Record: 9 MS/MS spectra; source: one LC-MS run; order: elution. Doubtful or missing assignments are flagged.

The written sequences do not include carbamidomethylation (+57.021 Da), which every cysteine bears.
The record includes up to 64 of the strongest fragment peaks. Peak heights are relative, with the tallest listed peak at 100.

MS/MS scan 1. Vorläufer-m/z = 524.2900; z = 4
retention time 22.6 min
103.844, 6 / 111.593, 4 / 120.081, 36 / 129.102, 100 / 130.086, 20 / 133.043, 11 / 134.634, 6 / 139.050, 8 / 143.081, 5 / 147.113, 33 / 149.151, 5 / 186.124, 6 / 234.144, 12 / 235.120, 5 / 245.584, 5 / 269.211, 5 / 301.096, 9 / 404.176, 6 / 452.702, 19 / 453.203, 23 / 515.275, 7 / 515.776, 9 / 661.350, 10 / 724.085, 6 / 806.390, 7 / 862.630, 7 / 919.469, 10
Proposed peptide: KKNKPKPAAEPSNGIPDSSK isolated at M+1
Certainty: 35%
Lower-ranked matches: KKNKPKPAAEPSN(deam)GIPDSSK (confidence 15%); RSIVSELAGLLSAMEYVQK (confidence 15%); something unlisted (confidence 35%)
Peak annotations for the leading candidate: 147.11 y1, 234.14 y2, 129.10 b2^2, 186.12 b3^2, 130.09 y1-17, 143.08 internal AA

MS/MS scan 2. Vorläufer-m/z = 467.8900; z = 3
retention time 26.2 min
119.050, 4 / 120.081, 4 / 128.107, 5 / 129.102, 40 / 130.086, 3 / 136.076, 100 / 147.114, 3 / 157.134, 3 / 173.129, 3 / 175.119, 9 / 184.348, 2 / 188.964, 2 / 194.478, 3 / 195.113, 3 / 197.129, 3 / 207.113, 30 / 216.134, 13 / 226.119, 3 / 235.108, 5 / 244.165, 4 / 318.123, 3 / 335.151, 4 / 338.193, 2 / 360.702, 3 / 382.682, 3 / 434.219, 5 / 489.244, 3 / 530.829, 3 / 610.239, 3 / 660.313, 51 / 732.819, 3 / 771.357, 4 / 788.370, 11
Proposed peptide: YAYSKQPEVCR isolated at M+1
Certainty: 98%
Organism: Homo sapiens; Residues the ladder does not order: Y1-A2, Y3-K5, P7-E8
Peak annotations: 175.12 y1, 335.15 y2, 434.22 y3, 660.31 y5, 788.37 y6, 235.11 b2, 318.12 y2-17, 207.11 a2, 216.13 internal SK, 226.12 internal QP, 136.08 imm Y

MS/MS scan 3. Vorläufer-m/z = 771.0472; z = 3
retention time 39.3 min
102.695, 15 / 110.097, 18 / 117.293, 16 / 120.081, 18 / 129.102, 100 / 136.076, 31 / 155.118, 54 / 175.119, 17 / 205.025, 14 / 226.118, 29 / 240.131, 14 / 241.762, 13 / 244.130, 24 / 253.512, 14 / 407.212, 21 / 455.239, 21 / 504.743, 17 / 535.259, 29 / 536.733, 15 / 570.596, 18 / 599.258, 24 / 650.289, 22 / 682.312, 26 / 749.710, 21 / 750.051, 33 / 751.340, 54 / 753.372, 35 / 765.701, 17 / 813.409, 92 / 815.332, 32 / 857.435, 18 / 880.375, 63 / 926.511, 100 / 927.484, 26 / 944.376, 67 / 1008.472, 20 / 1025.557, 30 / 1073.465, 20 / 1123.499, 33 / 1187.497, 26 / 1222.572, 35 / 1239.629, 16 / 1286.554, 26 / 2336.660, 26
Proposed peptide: (+26)-KGGDQTSLLVVDKETDNM(ox)YR
Certainty: 45%
Lower-ranked matches: something unlisted (confidence 55%)
Peak annotations: 175.12 y1, 599.26 y4, 815.33 y6, 944.38 y7, 536.73 y8^2, 1187.50 y9, 1286.55 y10, 155.12 b1, 813.41 b8, 407.21 b8^2, 1025.56 b10, 535.26 y4-64, 650.29 y5-64, 751.34 y6-64, 880.38 y7-64, 1008.47 y8-64, 504.74 y8-64^2, 1123.50 y9-64, 1222.57 y10-64, 682.31 b7-18, 455.24 b9-17^2, 749.71 parent-64^3, 244.13 internal DK, 136.08 imm Y, 750.05 parent-64^3 M+1

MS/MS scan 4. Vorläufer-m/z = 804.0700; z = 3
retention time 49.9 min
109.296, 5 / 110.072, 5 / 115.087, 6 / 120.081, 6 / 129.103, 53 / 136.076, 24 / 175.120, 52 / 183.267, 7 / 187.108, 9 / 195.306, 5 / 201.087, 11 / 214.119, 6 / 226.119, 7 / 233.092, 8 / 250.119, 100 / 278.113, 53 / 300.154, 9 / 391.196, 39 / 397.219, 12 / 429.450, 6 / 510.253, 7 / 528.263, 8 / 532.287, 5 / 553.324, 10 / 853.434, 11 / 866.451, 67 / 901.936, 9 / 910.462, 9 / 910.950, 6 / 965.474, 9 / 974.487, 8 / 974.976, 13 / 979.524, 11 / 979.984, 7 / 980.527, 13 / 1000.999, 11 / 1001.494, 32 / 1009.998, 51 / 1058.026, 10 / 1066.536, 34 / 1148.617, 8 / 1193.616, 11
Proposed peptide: NYIAQNAIEAAERGDFSEVRR isolated at M+1
Certainty: 90%
Organism: Homo sapiens; Residues the ladder does not order: N1-Y2, A7-R13, G14-D15, F16-R20
Peak annotations: 175.12 y1, 397.22 y6^2, 965.47 y8, 853.43 y15^2, 910.46 y16^2, 974.49 y17^2, 1010.00 y18^2, 1066.54 y19^2, 278.11 b2, 391.20 b3, 901.94 y16-17^2, 1001.00 y18-18^2, 1001.49 y18-17^2, 1058.03 y19-17^2, 250.12 a2, 201.09 internal EA, 120.08 imm F, 136.08 imm Y

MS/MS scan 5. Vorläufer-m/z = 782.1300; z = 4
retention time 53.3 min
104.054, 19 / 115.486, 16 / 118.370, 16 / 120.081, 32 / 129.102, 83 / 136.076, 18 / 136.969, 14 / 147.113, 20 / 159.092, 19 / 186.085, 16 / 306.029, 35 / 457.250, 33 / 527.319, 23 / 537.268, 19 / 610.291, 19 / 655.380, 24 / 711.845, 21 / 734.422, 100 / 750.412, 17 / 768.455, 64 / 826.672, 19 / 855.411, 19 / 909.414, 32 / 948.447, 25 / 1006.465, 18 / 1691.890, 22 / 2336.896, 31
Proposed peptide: KGDILQIMSQDDATWWQAKHEADANPR isolated at M+1
Certainty: 85%
Lower-ranked matches: something unlisted (confidence 15%)
Organism: Homo sapiens; Residues the ladder does not order: K1-L5, M8-D11, D12-A13, T14-W15, W16-K19, H20-D23, A24-R27
Peak annotations: 457.25 y4, 909.41 y8, 711.85 y12^2, 855.41 y14^2, 948.45 y16^2, 527.32 b5, 655.38 b6, 768.46 b7, 610.29 y11-17^2, 104.05 imm M, 159.09 imm W

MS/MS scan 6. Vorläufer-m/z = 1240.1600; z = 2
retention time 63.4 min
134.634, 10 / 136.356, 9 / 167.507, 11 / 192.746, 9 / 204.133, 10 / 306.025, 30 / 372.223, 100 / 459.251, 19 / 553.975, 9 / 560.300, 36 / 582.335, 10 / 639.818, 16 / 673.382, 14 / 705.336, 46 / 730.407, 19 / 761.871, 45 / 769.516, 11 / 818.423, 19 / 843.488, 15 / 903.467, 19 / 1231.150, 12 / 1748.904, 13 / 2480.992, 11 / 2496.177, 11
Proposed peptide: LARDEGWLAEHMLILGITSPAGK isolated at M+1
Certainty: 90%
Organism: Homo sapiens; Residues the ladder does not order: L1-H11, P20-A21, G22-K23
Peak annotations: 204.13 y2, 372.22 y4, 459.25 y5, 560.30 y6, 673.38 y7, 730.41 y8, 843.49 y9, 639.82 b11^2, 705.34 b12^2, 761.87 b13^2, 818.42 b14^2, 1748.90 b15, 903.47 b16^2, 1231.15 parent-17^2

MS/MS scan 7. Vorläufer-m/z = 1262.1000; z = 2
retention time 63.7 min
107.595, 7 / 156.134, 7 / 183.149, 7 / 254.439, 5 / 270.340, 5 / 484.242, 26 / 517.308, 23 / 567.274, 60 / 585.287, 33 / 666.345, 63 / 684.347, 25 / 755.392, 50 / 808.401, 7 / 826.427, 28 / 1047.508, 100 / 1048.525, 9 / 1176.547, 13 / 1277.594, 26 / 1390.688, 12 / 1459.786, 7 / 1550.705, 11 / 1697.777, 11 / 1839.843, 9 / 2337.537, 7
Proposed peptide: (+26)-LASGETVAAFCLTEPSSGSDAASIR
Certainty: 40%
Lower-ranked matches: something unlisted (confidence 60%)
Peak annotations: 517.31 y5, 1047.51 y11, 1176.55 y12, 1277.59 y13, 1390.69 y14, 1550.71 y15, 1697.78 y16, 1839.84 y18, 484.24 b5, 585.29 b6, 684.35 b7, 755.39 b8, 826.43 b9, 567.27 b6-18, 666.35 b7-18, 183.15 a2

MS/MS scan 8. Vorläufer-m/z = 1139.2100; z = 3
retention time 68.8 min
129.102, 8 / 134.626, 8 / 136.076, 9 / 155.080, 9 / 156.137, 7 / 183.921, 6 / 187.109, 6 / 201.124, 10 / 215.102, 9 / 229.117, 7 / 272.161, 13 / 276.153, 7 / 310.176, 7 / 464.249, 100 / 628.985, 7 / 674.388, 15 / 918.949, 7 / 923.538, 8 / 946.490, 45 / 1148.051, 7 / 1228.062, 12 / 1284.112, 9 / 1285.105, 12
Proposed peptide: VDLNSNGFICDYELHELFKEAN(deam)MPLPGYK isolated at M+1
Certainty: 35%
Lower-ranked matches: VDLNSN(deam)GFICDYELHELFKEANMPLPGYK isolated at M+1 (confidence 15%); VDLNSNGFICDYELHELFKEANMPLPGYK isolated at M+2 (confidence 5%); something unlisted (confidence 45%)
Peak annotations for the leading candidate: 310.18 y2, 464.25 y4, 674.39 y6, 1228.06 y20^2, 215.10 b2, 1148.05 b19^2, 129.10 y1-18, 187.11 a2, 155.08 internal PG, 201.12 internal DL-28, 229.12 internal DL, 136.08 imm Y

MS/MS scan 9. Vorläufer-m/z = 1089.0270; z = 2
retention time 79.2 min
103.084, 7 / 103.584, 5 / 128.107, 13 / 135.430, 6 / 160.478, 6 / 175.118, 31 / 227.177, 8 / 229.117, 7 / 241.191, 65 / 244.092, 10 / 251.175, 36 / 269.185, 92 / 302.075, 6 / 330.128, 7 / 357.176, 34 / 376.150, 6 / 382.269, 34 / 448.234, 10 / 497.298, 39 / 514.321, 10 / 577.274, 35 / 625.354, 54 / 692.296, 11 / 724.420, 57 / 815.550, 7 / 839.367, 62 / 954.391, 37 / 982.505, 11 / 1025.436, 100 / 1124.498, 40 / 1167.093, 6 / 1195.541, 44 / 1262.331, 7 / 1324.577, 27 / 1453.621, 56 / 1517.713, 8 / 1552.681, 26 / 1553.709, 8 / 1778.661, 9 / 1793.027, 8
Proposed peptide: (ac)-ILLDQVEEAVADFDECIR
Certainty: 90%
Organism: Homo sapiens; Residues the ladder does not order: I1-L2, C16-I17
Peak annotations: 175.12 y1, 448.23 y3, 577.27 y4, 692.30 y5, 839.37 y6, 954.39 y7, 1025.44 y8, 1124.50 y9, 1195.54 y10, 1324.58 y11, 1453.62 y12, 1552.68 y13, 269.19 b2, 382.27 b3, 497.30 b4, 625.35 b5, 724.42 b6, 982.51 b8, 251.18 b2-18, 128.11 a1, 241.19 a2, 227.18 internal LL, 229.12 internal LD, 244.09 internal DQ, 330.13 internal EEA, 357.18 internal LDQ

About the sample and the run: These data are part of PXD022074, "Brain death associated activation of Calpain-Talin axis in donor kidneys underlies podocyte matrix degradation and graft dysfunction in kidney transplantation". The sample was taken from Homo sapiens. Sample conditions: run type: fraction series; material: kidney cortex biopsy, pooled; fraction: gel slice 11. Digestion protease: trypsin. For these measurements the instrument was Q Exactive HF.